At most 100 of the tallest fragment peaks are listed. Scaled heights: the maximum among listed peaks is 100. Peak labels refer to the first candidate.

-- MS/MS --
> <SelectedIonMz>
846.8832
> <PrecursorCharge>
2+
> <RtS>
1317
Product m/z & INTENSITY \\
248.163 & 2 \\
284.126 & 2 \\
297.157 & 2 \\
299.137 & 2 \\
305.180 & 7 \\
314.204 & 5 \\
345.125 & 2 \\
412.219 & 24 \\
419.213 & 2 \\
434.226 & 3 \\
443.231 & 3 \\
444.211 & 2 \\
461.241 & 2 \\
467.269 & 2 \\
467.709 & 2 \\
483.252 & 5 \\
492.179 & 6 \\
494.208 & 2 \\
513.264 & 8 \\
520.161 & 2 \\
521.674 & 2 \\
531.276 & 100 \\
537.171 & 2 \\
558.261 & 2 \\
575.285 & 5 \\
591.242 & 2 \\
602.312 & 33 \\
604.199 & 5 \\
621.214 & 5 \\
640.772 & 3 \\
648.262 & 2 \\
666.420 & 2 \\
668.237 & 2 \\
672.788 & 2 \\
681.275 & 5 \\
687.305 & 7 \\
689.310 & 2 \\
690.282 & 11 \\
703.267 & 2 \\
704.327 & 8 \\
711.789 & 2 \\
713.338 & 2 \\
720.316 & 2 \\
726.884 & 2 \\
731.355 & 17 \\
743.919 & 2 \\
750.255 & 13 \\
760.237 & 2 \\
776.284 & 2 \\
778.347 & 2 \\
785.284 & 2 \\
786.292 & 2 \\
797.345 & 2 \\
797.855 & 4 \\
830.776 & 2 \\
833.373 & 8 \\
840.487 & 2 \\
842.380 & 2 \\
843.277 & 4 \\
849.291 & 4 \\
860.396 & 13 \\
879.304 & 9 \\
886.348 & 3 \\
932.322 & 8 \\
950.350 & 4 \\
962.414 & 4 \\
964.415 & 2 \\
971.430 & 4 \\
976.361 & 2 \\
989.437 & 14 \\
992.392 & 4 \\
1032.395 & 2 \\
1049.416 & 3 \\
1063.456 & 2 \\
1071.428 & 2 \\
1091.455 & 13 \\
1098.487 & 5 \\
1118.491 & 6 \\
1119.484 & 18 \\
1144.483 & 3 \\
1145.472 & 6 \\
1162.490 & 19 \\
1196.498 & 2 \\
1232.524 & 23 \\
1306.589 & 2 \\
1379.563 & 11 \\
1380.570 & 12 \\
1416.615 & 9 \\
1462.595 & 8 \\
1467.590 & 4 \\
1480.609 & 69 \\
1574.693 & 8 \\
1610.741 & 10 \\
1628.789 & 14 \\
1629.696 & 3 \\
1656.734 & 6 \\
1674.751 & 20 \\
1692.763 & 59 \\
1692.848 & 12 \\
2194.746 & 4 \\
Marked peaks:
704.327 → y6
833.373 → y7
962.414 → y8
1091.455 → y9
1380.570 → y12
602.312 → b5
731.355 → b6
860.396 → b7
989.437 → b8
687.305 → y6-NH3
483.252 → b4-H2O
713.338 → b6-H2O
842.380 → b7-H2O
971.430 → b8-H2O
1692.763 → precursor
Top hit: RRGMTEEEPTDESR
Probability correct: 0.90
PTMs: none | Molecular formula: C65H109N23O28S | Theoretical neutral mass: 1691.7533 Da | Protein: Glucagon-2-like (GCG, A0AAD8DAH2) | Neutral mass: 1691.752 Da | Residues the ladder does not order: G3-T5, P9-R14

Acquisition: Proteins were digested with trypsin. The experiment used timsTOF Pro as its mass spectrometer.